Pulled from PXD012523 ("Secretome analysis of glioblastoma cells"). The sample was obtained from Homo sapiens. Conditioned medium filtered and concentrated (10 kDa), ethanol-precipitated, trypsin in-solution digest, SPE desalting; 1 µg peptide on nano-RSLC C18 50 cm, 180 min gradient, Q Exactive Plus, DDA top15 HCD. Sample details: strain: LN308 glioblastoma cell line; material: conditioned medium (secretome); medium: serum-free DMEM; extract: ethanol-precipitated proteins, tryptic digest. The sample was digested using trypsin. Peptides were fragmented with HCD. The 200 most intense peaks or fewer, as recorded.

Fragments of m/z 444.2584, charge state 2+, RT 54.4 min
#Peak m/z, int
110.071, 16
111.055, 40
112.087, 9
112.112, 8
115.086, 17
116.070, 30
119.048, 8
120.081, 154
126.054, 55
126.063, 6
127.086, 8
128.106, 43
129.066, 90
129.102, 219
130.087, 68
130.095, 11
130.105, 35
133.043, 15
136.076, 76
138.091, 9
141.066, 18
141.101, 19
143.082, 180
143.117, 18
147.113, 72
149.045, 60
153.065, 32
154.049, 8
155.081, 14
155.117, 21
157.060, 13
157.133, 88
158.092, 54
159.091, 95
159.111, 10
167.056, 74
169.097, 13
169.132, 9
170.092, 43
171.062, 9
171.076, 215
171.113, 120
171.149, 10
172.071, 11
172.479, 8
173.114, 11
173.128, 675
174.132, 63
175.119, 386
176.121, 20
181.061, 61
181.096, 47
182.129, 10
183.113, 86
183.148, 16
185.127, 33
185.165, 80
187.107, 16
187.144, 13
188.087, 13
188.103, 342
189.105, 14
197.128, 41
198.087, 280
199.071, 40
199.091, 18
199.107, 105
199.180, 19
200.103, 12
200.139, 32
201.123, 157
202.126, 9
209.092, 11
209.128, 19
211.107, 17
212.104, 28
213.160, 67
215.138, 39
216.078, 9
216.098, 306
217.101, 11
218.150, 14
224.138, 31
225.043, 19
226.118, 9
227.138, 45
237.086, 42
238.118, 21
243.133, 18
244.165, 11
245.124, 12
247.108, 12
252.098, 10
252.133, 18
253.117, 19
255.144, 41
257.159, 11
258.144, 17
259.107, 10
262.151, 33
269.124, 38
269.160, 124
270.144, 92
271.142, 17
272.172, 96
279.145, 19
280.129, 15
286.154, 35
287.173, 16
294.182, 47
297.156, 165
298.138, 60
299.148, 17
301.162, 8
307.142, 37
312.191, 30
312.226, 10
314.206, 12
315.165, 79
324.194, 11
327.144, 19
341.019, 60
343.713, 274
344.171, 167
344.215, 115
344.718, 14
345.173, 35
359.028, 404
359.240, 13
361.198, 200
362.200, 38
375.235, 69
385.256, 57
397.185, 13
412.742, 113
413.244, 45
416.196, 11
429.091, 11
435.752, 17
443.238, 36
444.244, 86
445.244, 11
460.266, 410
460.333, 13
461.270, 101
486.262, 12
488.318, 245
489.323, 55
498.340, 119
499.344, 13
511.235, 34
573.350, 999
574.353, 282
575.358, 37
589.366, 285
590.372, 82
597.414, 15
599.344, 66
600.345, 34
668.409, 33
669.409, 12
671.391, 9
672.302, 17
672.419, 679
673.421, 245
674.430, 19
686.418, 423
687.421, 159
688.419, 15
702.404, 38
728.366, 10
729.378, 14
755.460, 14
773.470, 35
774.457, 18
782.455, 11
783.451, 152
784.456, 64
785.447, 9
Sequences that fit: {"NTVLVWR": "99%"}
Molecular formula: C41H66N12O10
Calculated monoisotopic mass: 886.5025 Da
Precursor error: -0.3 ppm
Matched intensity: 39%
Cleavages seen: 6 of 6
Protein match: Platelet-derived growth factor C (PDGFC, Q9NRA1)
Position in protein: 70-76
Protein's organism: Homo sapiens
Neutral mass: 886.502 Da
What each peak is:
y1	175.119
y2	361.198
y3	460.266
y4	573.350
y5	672.419
y6	773.470
b2	216.098
b3	315.165
y1-NH3	158.092
y2-NH3	344.171
y6-H2O	755.460
b2-H2O	198.087
b2-NH3	199.071
b3-H2O	297.156
b3-NH3	298.138
a2	188.103
int. VLV	312.226
int. TVL	314.206
immonium R-NH3	112.087
immonium W	159.091
y1 isotope	176.121
a2 isotope	189.105
b2-H2O isotope	199.091
b2 isotope	217.101
y2-NH3 isotope	345.173
y2 isotope	362.200
y3 isotope	461.270
y4 isotope	574.353
y4 2nd isotope	575.358
y5 isotope	673.421
y5 2nd isotope	674.430